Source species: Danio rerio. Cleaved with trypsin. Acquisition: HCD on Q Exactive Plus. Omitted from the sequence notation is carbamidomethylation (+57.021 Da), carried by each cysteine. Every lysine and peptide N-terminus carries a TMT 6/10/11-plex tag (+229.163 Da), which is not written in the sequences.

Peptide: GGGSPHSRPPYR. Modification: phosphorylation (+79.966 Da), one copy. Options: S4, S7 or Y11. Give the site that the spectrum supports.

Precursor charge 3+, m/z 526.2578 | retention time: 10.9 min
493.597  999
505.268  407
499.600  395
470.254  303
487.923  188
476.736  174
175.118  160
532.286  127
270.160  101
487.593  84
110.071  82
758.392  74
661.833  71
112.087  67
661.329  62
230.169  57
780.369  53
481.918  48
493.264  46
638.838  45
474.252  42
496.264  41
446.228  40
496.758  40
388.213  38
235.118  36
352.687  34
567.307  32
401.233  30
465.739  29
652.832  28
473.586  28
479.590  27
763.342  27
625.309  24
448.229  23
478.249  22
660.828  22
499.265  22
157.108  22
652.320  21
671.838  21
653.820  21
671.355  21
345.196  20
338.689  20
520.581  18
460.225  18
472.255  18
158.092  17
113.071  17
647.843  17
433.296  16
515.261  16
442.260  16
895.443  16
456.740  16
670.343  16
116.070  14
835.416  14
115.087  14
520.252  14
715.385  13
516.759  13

The modification resides on S4; written in full, GGGS[+79.9663]PHSRPPYR. Evidence: y6++ at 388.213, y7++ at 456.740 and y8++ at 505.268. Fits S4. Does not fit S7. The ions y6++ at 388.213, y8++ at 505.268 and y4+ at 532.286 fit S4 and not Y11.

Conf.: 99%
Fragment matches: 493.597 (parent-H3PO4+++) | 505.268 (y8++) | 470.254 (b4-H3PO4+) | 175.118 (y1+) | 532.286 (y4+) | 110.071 (imm(H)) | 758.392 (y6-NH3+) | 112.087 (imm(R-NH3)) | 230.169 (cleaved tag) | 474.252 (b8-H3PO4++) | 496.264 (y8-H2O++) | 496.758 (y8-NH3++) | 388.213 (y6++) | 235.118 (PH internal) | 352.687 (b6-H3PO4++) | 567.307 (b5-H3PO4+) | 401.233 (b3+) | 652.832 (b11-H3PO4++) | 448.229 (y7-NH3++) | 478.249 (PHSR internal) | 157.108 (y1-H2O+) | 671.355 (y5-NH3+) | 520.581 (parent-NH3+++) | 158.092 (y1-NH3+) | 515.261 (y4-NH3+) | 895.443 (y7-NH3+) | 456.740 (y7++) | 520.252 (parent-H2O+++)